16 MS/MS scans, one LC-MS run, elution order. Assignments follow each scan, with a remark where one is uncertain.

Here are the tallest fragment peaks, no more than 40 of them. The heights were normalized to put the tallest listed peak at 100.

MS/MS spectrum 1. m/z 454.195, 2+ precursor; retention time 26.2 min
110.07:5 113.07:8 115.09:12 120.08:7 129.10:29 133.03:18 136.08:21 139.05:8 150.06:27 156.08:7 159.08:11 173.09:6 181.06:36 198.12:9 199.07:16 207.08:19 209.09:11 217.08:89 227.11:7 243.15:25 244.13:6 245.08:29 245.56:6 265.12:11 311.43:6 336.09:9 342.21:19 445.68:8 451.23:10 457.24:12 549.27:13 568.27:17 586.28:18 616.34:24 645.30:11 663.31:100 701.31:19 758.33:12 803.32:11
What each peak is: [(150.06, "y1"), (207.08, "y2"), (549.27, "y5"), (663.31, "y6"), (245.08, "b2"), (586.28, "b5"), (701.31, "b6"), (758.33, "b7"), (645.30, "y6-H2O"), (568.27, "b5-H2O"), (217.08, "a2"), (445.68, "precursor-NH3^2"), (243.15, "internal NK"), (342.21, "internal NKV"), (457.24, "internal NKVD")]
Assignment: DENKVDGM
Reliability: 99%
Mods: none | Calculated monoisotopic mass: 906.3753 Da | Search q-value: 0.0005 | Source protein: Eukaryotic translation initiation factor 4B (EIF4B, P23588) | Residues: 526-533 | Taxon: Homo sapiens

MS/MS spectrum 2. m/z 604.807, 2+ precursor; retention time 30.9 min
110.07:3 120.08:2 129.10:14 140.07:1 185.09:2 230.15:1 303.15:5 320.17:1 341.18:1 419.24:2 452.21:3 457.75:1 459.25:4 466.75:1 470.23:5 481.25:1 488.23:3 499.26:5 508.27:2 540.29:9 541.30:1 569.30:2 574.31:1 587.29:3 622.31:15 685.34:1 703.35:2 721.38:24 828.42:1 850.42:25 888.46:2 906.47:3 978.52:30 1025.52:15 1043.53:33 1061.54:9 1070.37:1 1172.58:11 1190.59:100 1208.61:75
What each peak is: [(303.15, "y2"), (459.25, "y3"), (622.31, "y4"), (721.38, "y5"), (850.42, "y6"), (978.52, "y7"), (540.29, "y8^2"), (488.23, "b4"), (906.47, "b7"), (1043.53, "b8"), (481.25, "y7-NH3^2"), (341.18, "b3-H2O"), (470.23, "b4-H2O"), (569.30, "b5-H2O"), (888.46, "b7-H2O"), (1025.52, "b8-H2O"), (1208.61, "precursor"), (230.15, "internal TK"), (320.17, "internal YR"), (419.24, "internal VYR"), (110.07, "immonium H"), (120.08, "immonium F")]
Assignment: ETKEVYRHF
Reliability: 99%
Mods: none | Calculated monoisotopic mass: 1207.5986 Da | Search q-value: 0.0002 | Source protein: WD repeat-containing protein 43 (WDR43, Q15061) | Residues: 196-204 | Taxon: Homo sapiens

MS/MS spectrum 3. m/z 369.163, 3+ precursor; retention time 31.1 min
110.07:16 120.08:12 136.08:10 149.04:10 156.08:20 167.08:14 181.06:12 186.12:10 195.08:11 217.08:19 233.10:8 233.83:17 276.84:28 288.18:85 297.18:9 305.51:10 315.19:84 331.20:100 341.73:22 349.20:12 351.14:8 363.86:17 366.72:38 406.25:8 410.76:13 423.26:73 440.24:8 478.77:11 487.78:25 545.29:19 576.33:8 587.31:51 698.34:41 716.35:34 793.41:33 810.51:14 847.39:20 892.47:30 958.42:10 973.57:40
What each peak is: [(156.08, "y1"), (440.24, "y3"), (587.31, "y4"), (716.35, "y5"), (847.39, "y6"), (698.34, "y5-H2O"), (958.42, "y7-H2O"), (110.07, "immonium H"), (120.08, "immonium F")]
Assignment: EEMEFRQH
Reliability: 99%
Mods: none | Calculated monoisotopic mass: 1104.4658 Da | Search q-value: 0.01 | Source protein: Zinc finger matrin-type protein 3 (ZMAT3, Q9HA38) | Residues: 257-264 | Taxon: Homo sapiens

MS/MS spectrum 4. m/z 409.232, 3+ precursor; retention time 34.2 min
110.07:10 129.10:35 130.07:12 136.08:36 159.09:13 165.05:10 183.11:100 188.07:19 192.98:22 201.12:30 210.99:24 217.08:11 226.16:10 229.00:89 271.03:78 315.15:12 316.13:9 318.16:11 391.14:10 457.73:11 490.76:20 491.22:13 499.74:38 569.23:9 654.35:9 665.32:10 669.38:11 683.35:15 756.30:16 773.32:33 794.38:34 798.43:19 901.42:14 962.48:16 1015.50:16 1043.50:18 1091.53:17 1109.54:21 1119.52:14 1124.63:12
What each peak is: [(654.35, "y5"), (1124.63, "y9"), (110.07, "immonium H"), (159.09, "immonium W")]
Assignment: TTIQKHVRGW
Reliability: 60%

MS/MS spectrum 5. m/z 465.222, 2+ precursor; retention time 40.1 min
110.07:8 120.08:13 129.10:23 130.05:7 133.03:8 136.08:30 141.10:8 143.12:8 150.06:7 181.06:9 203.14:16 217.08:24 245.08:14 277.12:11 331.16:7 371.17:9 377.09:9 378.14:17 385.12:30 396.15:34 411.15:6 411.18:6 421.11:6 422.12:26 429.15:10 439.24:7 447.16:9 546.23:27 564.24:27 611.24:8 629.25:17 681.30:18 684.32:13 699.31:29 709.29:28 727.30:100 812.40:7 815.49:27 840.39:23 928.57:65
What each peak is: [(203.14, "y2"), (396.15, "b3"), (564.24, "b5"), (727.30, "b6"), (840.39, "b7"), (378.14, "b3-H2O"), (546.23, "b5-H2O"), (709.29, "b6-H2O"), (699.31, "a6"), (812.40, "a7"), (110.07, "immonium H"), (136.08, "immonium Y")]
Assignment: EEHPAYLA
Reliability: 95%
Mods: none | Calculated monoisotopic mass: 928.4290 Da | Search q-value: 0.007 | Source protein: Dynamin-like GTPase OPA1, mitochondrial (OPA1, O60313) | Residues: 803-810 | Taxon: Homo sapiens

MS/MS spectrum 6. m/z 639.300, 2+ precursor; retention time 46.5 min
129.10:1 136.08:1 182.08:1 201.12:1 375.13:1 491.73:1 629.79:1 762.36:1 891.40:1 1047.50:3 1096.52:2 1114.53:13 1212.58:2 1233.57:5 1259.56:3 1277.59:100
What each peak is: [(182.08, "y1"), (762.36, "y5"), (891.40, "y6"), (1047.50, "y7"), (1096.52, "b8"), (1277.59, "precursor"), (136.08, "immonium Y")]
Assignment: TEREYFNRY
Reliability: 90%
Mods: none | Calculated monoisotopic mass: 1276.5836 Da | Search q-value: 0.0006 | Source protein: E3 ubiquitin-protein ligase RBBP6 (RBBP6, Q7Z6E9) | Residues: 791-799 | Taxon: Homo sapiens

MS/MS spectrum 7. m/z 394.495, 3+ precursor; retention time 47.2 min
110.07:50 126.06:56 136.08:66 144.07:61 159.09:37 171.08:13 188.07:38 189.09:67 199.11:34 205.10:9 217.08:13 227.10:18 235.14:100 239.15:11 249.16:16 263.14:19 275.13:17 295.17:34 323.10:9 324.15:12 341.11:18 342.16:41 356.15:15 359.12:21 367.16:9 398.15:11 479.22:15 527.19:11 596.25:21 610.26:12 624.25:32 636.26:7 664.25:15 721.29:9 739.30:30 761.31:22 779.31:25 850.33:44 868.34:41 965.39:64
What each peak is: [(205.10, "y1"), (342.16, "y2"), (479.22, "y3"), (610.26, "y4"), (739.30, "y5"), (868.34, "y6"), (965.39, "y7"), (217.08, "b2"), (324.15, "y2-H2O"), (721.29, "y5-H2O"), (850.33, "y6-H2O"), (189.09, "a2"), (356.15, "internal PEE"), (398.15, "internal EMH"), (527.19, "internal EEMH"), (624.25, "internal PEEMH"), (761.31, "internal PEEMHH"), (110.07, "immonium H"), (159.09, "immonium W")]
Assignment: DTPEEMHHW
Reliability: 99%
Mods: none | Calculated monoisotopic mass: 1180.4608 Da | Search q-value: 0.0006 | Source protein: Unconventional myosin-X (MYO10, Q9HD67) | Residues: 1367-1375 | Taxon: Homo sapiens

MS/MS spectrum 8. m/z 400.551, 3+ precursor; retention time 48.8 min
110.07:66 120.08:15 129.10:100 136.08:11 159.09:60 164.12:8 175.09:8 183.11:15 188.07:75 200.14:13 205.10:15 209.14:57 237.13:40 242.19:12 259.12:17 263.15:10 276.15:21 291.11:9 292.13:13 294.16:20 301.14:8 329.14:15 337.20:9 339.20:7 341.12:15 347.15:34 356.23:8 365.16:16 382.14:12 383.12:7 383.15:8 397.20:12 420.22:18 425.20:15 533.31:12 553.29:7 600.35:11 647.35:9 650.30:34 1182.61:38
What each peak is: [(205.10, "y1"), (292.13, "y2"), (420.22, "y3"), (533.31, "y4"), (647.35, "y5"), (237.13, "b2"), (294.16, "b3"), (425.20, "b4"), (553.29, "b5"), (276.15, "b3-H2O"), (650.30, "b6-NH3"), (209.14, "a2"), (397.20, "a4"), (242.19, "internal LK"), (356.23, "internal KNL"), (110.07, "immonium H"), (159.09, "immonium W")]
Assignment: HVGMKNLKSW
Reliability: 99%
Mods: none | Calculated monoisotopic mass: 1198.6281 Da | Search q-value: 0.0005 | Source protein: Pumilio homolog 3 (PUM3, Q15397) | Residues: 584-593 | Taxon: Homo sapiens

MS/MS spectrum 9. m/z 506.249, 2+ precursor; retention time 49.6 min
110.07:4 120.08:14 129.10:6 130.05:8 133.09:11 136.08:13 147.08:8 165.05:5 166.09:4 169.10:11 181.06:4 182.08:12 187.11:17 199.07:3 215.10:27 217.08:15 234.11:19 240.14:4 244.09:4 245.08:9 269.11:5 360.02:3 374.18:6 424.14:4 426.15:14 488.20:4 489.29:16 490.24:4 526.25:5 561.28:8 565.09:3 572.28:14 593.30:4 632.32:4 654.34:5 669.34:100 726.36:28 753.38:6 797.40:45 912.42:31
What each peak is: [(166.09, "y1"), (374.18, "y3"), (572.28, "y5"), (669.34, "y6"), (726.36, "y7"), (797.40, "y8"), (912.42, "y9"), (215.10, "b2"), (187.11, "a2"), (244.09, "internal DAG"), (110.07, "immonium H"), (120.08, "immonium F")]
Assignment: VDAGPPTHAF
Reliability: 99%
Mods: none | Calculated monoisotopic mass: 1010.4821 Da | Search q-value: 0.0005

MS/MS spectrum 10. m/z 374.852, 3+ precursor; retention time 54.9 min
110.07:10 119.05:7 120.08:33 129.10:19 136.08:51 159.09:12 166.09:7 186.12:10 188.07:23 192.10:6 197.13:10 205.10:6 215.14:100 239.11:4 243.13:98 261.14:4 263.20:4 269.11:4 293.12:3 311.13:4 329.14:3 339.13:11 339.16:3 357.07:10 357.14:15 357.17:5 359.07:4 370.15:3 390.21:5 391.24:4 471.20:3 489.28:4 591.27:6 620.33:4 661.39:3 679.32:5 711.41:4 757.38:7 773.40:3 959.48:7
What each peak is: [(205.10, "y1"), (390.21, "y3"), (489.28, "y4"), (620.33, "y5"), (757.38, "y6"), (959.48, "y8"), (370.15, "internal THM"), (471.20, "internal TTHM"), (110.07, "immonium H"), (136.08, "immonium Y"), (159.09, "immonium W")]
Assignment: YTTHMVGKW
Reliability: 99%
Mods: none | Calculated monoisotopic mass: 1121.5328 Da | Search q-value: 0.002 | Source protein: Arylsulfatase B (ARSB, P15848) | Residues: 138-146 | Taxon: Homo sapiens

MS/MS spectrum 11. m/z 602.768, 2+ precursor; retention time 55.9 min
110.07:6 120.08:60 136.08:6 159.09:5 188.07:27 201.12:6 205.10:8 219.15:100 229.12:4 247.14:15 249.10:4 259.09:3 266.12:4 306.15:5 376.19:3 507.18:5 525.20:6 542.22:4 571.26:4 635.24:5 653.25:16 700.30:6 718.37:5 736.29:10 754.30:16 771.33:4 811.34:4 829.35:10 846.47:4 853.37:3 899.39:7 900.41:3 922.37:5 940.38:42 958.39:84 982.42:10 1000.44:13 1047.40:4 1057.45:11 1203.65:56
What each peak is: [(205.10, "y1"), (306.15, "y2"), (571.26, "y4"), (700.30, "y5"), (829.35, "y6"), (958.39, "y7"), (1057.45, "y8"), (247.14, "b2"), (376.19, "b3"), (771.33, "b6"), (899.39, "b7"), (1000.44, "b8"), (811.34, "y6-H2O"), (940.38, "y7-H2O"), (982.42, "b8-H2O"), (219.15, "a2"), (201.12, "internal VE-CO"), (229.12, "internal VE"), (259.09, "internal EE"), (266.12, "internal HQ"), (525.20, "internal EEEH"), (110.07, "immonium H"), (120.08, "immonium F"), (159.09, "immonium W")]
Assignment: FVEEEHQTW
Reliability: 99%
Mods: none | Calculated monoisotopic mass: 1203.5197 Da | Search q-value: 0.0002 | Source protein: GPI ethanolamine phosphate transferase 2, catalytic subunit (PIGG, Q5H8A4) | Residues: 570-578 | Taxon: Homo sapiens

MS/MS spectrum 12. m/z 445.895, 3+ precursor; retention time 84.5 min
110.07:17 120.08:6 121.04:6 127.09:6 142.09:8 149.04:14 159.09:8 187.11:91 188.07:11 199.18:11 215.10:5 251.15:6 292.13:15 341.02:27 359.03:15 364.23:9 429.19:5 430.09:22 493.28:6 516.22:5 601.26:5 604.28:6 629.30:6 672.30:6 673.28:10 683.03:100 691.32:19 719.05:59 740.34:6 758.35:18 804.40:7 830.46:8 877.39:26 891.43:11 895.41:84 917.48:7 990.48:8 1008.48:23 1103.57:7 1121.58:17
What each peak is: [(292.13, "y2"), (429.19, "y3"), (516.22, "y4"), (629.30, "y5"), (758.35, "y6"), (895.41, "y7"), (1008.48, "y8"), (1121.58, "y9"), (215.10, "b2"), (740.34, "y6-H2O"), (877.39, "y7-H2O"), (990.48, "y8-H2O"), (1103.57, "y9-H2O"), (187.11, "a2"), (251.15, "internal IH"), (364.23, "internal IIH"), (493.28, "internal IIHE"), (110.07, "immonium H"), (159.09, "immonium W")]
Assignment: DVIIHEISHSW
Reliability: 99%
Mods: none | Calculated monoisotopic mass: 1334.6619 Da | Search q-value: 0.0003 | Source protein: Aminopeptidase B (RNPEP, Q9H4A4) | Residues: 321-331 | Taxon: Homo sapiens

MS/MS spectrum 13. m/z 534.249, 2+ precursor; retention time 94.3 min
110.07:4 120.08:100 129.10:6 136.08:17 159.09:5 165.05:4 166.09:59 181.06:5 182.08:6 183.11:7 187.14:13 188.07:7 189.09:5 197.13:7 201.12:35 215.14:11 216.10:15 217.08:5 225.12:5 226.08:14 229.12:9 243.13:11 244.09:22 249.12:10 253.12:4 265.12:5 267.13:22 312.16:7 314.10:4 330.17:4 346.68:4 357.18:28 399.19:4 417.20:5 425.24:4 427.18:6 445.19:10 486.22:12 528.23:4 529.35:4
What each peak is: [(166.09, "y1"), (267.13, "y2"), (244.09, "b2"), (357.18, "b3"), (486.22, "b4"), (249.12, "y2-H2O"), (226.08, "b2-H2O"), (216.10, "a2"), (187.14, "internal LT-CO"), (189.09, "internal ES-CO"), (197.13, "internal LT-H2O"), (201.12, "internal DL-CO"), (215.14, "internal LT"), (217.08, "internal ES"), (225.12, "internal EL-H2O"), (229.12, "internal DL"), (243.13, "internal EL"), (312.16, "internal LES-H2O"), (330.17, "internal LES"), (417.20, "internal SDLT"), (445.19, "internal LESD"), (120.08, "immonium F")]
Assignment: NELESDLTF
Reliability: 95%
Mods: none | Calculated monoisotopic mass: 1066.4819 Da | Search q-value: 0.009 | Source protein: Pyridoxal-dependent decarboxylase domain-containing protein 1 (PDXDC1, Q6P996) | Residues: 553-561 | Taxon: Homo sapiens

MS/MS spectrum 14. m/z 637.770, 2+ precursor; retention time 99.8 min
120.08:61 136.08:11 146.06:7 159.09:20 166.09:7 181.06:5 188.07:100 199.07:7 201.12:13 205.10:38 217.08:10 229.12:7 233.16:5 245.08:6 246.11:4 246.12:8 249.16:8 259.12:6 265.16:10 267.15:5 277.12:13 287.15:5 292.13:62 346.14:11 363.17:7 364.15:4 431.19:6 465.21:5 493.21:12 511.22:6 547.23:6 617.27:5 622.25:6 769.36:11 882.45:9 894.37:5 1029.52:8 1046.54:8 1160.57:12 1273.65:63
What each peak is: [(205.10, "y1"), (292.13, "y2"), (363.17, "y3"), (217.08, "b2"), (364.15, "b3"), (511.22, "b4"), (617.27, "y6-H2O"), (199.07, "b2-H2O"), (346.14, "b3-H2O"), (493.21, "b4-H2O"), (622.25, "b5-H2O"), (246.11, "internal SAS"), (277.12, "internal FE"), (120.08, "immonium F"), (159.09, "immonium W")]
Assignment: ESFFEGQSASW
Reliability: 99%
Mods: none | Calculated monoisotopic mass: 1273.5251 Da | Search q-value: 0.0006 | Source protein: Receptor-type tyrosine-protein phosphatase kappa (PTPRK, Q15262) | Residues: 892-902 | Taxon: Homo sapiens

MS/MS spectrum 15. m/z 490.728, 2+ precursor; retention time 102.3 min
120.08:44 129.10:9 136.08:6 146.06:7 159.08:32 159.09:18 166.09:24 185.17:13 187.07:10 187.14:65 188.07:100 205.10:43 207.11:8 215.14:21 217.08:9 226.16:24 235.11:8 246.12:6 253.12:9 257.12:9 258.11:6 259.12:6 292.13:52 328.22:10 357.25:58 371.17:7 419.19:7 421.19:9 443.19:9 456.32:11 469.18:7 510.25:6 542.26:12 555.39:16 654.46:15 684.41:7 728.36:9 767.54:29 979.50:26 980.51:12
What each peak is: [(205.10, "y1"), (292.13, "y2"), (187.07, "b2"), (258.11, "b3"), (443.19, "b5"), (542.26, "b6"), (421.19, "y3-H2O"), (159.08, "a2"), (257.12, "internal AGQ"), (120.08, "immonium F"), (159.09, "immonium W")]
Assignment: DAAGQVFSW
Reliability: 99%
Mods: none | Calculated monoisotopic mass: 979.4399 Da | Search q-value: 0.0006 | Source protein: RCC1 domain-containing protein 1 (RCCD1, A6NED2) | Residues: 174-182 | Taxon: Homo sapiens

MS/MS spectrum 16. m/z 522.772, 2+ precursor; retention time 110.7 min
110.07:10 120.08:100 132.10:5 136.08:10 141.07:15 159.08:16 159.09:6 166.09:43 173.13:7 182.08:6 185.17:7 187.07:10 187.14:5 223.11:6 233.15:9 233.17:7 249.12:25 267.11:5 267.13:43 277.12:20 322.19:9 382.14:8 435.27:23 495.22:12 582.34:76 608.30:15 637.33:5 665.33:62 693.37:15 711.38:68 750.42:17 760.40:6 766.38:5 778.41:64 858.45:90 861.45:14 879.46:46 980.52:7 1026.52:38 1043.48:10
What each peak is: [(166.09, "y1"), (267.13, "y2"), (267.11, "b2"), (382.14, "b3"), (495.22, "b4"), (608.30, "b5"), (665.33, "b6"), (778.41, "b7"), (879.46, "b8"), (249.12, "y2-H2O"), (760.40, "b7-H2O"), (861.45, "b8-H2O"), (637.33, "a6"), (750.42, "a7"), (110.07, "immonium H"), (120.08, "immonium F")]
Assignment: HEDLLGLTF
Reliability: 99%
Mods: none | Calculated monoisotopic mass: 1043.5288 Da | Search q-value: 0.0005 | Source protein: tRNA (uracil-5-)-methyltransferase homolog A (TRMT2A, Q8IZ69) | Residues: 394-402 | Taxon: Homo sapiens

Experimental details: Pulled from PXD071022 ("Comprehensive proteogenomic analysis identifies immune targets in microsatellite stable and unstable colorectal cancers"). In terms of species, the sample is from Homo sapiens. The sample: material: primary tumor tissue (large intestine); clinical group: colorectal adenocarcinoma; extract: HLA class I peptides (W6/32 immunoprecipitation). Measurement was carried out with no protease digestion. The mass spectrometer was Orbitrap Ascend.